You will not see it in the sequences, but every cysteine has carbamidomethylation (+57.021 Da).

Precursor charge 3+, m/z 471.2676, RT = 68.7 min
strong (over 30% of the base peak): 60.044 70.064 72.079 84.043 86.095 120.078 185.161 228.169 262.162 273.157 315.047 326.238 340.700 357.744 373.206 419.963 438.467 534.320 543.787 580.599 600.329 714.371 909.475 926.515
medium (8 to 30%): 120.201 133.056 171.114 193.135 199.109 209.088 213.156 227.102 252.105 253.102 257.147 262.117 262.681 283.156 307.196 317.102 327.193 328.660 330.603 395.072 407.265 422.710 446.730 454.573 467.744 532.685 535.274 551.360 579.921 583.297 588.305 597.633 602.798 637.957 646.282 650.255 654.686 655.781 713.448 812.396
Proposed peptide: LVLPQFNNLPEK
Certainty: 0.90
Formula: C66H106N16O18; Precursor mass error: -4.3 ppm; Intensity explained: 49%; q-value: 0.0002; Protein: 2-oxoadipate dioxygenase/decarboxylase (L484_021088, W9R1L8); Protein positions: 285-296; Measured neutral mass: 1410.781 Da; Residues whose order the peaks leave open: L1-V2, P4-Q5, P10-K12
Explained peaks: y3 (373.21); y5 (600.33); y6 (714.37); y9^2+ (543.79); b2 (213.16); b3 (326.24); b5 (551.36); b8 (926.52); y5-NH3 (583.30); y7-NH3^2+ (422.71); y9-NH3^2+ (535.27); b5-NH3 (534.32); b8-NH3 (909.48); a2 (185.16); internal PE (227.10); internal FN (262.12); imm(P) (70.06); imm(V) (72.08); imm(E-H2O) (84.04); imm(L/I) (86.10); imm(F) (120.08)

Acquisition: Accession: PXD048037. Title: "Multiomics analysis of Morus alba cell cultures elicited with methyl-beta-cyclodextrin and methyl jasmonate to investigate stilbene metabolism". Taxonomy: Morus alba. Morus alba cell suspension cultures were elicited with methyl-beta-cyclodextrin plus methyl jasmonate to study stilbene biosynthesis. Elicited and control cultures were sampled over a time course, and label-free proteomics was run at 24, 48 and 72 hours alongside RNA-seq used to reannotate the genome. Conditions of this sample: material: suspension culture cells; extract: total protein, phenol extraction, tryptic digest; time: 72 h. Digestion protease: trypsin. How were the spectra acquired? On 6550 iFunnel Q-TOF LC/MS, using CID.